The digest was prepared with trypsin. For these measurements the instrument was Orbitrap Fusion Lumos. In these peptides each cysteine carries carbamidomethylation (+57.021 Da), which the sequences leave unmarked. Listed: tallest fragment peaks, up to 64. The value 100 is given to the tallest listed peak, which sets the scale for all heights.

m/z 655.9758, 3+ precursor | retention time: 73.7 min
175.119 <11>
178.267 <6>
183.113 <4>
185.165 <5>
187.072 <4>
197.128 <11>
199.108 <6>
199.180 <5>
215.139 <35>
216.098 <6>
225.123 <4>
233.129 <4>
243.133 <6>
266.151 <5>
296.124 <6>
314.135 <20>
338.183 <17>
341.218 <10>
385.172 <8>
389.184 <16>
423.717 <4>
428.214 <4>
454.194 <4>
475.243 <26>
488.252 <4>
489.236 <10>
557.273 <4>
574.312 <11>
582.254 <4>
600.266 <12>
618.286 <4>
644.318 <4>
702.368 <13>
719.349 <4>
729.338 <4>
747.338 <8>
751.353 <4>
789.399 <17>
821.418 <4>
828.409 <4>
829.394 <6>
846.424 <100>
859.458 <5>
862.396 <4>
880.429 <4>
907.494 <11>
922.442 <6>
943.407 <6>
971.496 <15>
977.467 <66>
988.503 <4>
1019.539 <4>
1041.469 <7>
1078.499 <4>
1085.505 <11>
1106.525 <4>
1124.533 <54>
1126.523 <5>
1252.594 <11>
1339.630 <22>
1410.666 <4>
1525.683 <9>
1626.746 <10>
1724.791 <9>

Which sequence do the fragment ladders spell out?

Neutral precursor mass: 1964.906 Da, from m/z 655.9758 at charge 3+.

From a start of water plus a proton (19.018), the y ions read from the C-terminal end:
y1 175.119: +156.101 = R
y2 338.183: +163.064 = Y
y3 475.243: +137.060 = H
y4 574.312: +99.069 = V
y5 702.368: +128.056 = Q
y6 789.399: +87.031 = S
y7 846.424: +57.025 = G
y8 977.467: +131.043 = M
y9 1124.533: +147.066 = F
y10 1252.594: +128.061 = Q
y11 1339.630: +87.036 = S
y12 1410.666: +71.036 = A
y13 1525.683: +115.017 = D
y14 1626.746: +101.063 = T
Subtract the last y ion from the whole peptide (MH+): 339.17 = a gap (residues unknown)

From these steps alone: (339.17 Da)TDASQFMGSQVHYR.

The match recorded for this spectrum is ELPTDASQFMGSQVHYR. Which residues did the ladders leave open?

ELP weighs 339.179, for the gap of 339.17.
Peptide mass: 1964.905 Da (calculated).

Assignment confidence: 99%
Matched peaks: 846.424 y7 | 977.467 y8 | 1124.533 y9 | 215.139 a2 | 475.243 y3 | 1339.630 y11 | 314.135 internal PTD | 338.183 y2 | 789.399 y6 | 702.368 y5 | 600.266 internal PTDASQ | 1252.594 y10 | 574.312 y4 | 175.119 y1 | 1626.746 y14 | 489.236 y8²⁺ | 1525.683 y13 | 385.172 internal PTDA | 199.108 internal PT | 216.098 internal SQ | 243.133 b2 | 829.394 y7-NH3 | 296.124 internal PTD-H2O | 828.409 y7-H2O | 862.396 y15²⁺ | 225.123 b2-H2O | 423.717 y7²⁺ | 618.286 y10-NH3²⁺ | 1106.525 y9-H2O | 1410.666 y12 | 187.072 internal DA